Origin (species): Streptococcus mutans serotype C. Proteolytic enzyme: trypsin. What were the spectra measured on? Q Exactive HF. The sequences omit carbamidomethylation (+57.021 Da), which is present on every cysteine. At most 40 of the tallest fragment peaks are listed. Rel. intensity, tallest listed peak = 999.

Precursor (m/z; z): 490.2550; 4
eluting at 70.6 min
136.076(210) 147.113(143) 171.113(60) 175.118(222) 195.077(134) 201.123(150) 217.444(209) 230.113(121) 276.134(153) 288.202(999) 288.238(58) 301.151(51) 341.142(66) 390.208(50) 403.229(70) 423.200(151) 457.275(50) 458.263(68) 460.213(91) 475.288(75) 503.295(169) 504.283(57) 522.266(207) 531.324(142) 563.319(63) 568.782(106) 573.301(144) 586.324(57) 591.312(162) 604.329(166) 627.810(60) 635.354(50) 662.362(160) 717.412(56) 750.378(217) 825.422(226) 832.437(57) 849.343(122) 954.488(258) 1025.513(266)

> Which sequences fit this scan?
KFDLSITQAEYMKDIR (99%)

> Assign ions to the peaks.
m/z 136.08: Imm-Y
m/z 175.12: y1
m/z 201.12: internal-LS
m/z 230.11: internal-TQ
m/z 288.20: y2
m/z 301.15: internal-TQA
m/z 403.23: y3
m/z 504.28: b4
m/z 531.32: y4
m/z 563.32: a5
m/z 568.78: y9-NH3 2+
m/z 573.30: b5-H2O
m/z 591.31: b5
m/z 627.81: y10 2+
m/z 662.36: y5
m/z 825.42: y6
m/z 1025.51: y8

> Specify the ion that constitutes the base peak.
m/z 288.202, ion y2, the last 2 residues (IR), charge 1+.

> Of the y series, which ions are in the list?
y1, y2, y3, y4, y5, y6, y8 and y10.

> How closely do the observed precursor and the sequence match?
Against the calculated m/z of 490.2568, the error is -3.6 ppm.